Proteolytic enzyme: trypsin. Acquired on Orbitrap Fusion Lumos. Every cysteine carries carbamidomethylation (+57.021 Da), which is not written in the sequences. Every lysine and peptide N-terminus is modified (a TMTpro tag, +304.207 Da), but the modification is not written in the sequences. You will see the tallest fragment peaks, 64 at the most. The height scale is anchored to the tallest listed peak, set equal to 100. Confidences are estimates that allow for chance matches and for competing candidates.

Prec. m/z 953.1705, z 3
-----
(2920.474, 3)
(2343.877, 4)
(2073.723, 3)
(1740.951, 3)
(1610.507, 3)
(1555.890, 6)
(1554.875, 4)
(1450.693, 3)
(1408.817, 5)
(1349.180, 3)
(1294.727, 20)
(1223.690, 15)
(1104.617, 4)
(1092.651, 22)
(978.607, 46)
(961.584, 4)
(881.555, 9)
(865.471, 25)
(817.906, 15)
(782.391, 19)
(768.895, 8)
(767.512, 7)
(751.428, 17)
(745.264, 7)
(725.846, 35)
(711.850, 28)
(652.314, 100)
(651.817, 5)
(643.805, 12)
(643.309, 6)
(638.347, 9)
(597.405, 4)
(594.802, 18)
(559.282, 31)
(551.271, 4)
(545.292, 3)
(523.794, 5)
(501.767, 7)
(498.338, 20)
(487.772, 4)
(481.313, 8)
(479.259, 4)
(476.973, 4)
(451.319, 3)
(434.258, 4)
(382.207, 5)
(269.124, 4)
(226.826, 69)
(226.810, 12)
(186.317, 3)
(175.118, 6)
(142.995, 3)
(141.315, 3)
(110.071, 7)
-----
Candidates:
1) EFGINHDADFLAMNPNGLVPLLR (99%)
Mods: only the fixed ones
Monoisotopic mass: 2856.4917 Da
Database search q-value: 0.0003
Order not fixed by the main ion series: F2-G3, G17-L18, P20-L22
Peak labels: {"652.314": "b9++", "978.607": "y9", "725.846": "b10++", "559.282": "b7++", "865.471": "b5", "1092.651": "y10", "1294.727": "y12", "498.338": "y4", "782.391": "b11++", "594.802": "b8++", "751.428": "b4", "817.906": "b12++", "1223.690": "y11", "643.805": "b9-NH3++", "881.555": "y8", "638.347": "b3", "481.313": "y4-NH3", "501.767": "b6++", "110.071": "Imm-H", "767.512": "y7", "175.118": "y1", "643.309": "b9-H2O++", "1555.890": "y14 13C", "382.207": "internal-PNGL", "597.405": "y5", "269.124": "internal-PNG", "1554.875": "y14", "434.258": "b1", "961.584": "y9-NH3", "1740.951": "y16", "1450.693": "b10"}